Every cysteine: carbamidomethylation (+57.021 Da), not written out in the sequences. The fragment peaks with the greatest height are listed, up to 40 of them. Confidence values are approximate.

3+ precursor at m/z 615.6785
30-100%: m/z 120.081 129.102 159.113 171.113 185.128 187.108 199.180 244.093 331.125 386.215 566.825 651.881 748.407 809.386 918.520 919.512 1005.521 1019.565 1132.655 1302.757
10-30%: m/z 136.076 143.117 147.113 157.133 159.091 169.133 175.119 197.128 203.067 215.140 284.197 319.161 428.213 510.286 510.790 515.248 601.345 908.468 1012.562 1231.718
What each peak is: y1 at 175.119 | y3 at 386.215 | y5 at 601.345 | y6 at 748.407 | y8 at 918.520 | y9 at 1019.565 | y9 2+ at 510.286 | y10 at 1132.655 | y10 2+ at 566.825 | y11 at 1231.718 | y12 at 1302.757 | y12 2+ at 651.881 | b2 at 187.108 | a2 at 159.113 | int. AV-CO at 143.117 | int. IA-CO at 157.133 | int. AV at 171.113 | int. IA at 185.128 | int. LT-H2O at 197.128 | int. SD at 203.067 | int. LT at 215.140 | int. DQ at 244.093 | int. IAV at 284.197 | int. SDQ at 331.125 | int. DQIA at 428.213 | imm. F at 120.081
Best match: VSDQIAVLTGIFSKPNR
Conf.: 99%
Mods: none
Chemical formula: C82H137N23O25
Error: -1.0 ppm
Share of listed intensity explained: 72%
Bonds covered: 10 of 16
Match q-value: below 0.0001
Protein match: Pentacotripeptide-repeat region of PRORP domain-containing protein (LOC101244824, A0A3Q7FXI2)
Residues: 75-91
Taxon: Solanum lycopersicum
Measured neutral mass: 1844.014 Da
Residues whose order the peaks leave open: V1-S2, D3-I5, G10-I11, S13-K14, P15-N16

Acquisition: Sample species: Solanum lycopersicum. Sample details: strain: Micro-Tom; material: stamens from 10 mm floral buds. The proteins were cleaved with trypsin. Which instrument? Q Exactive.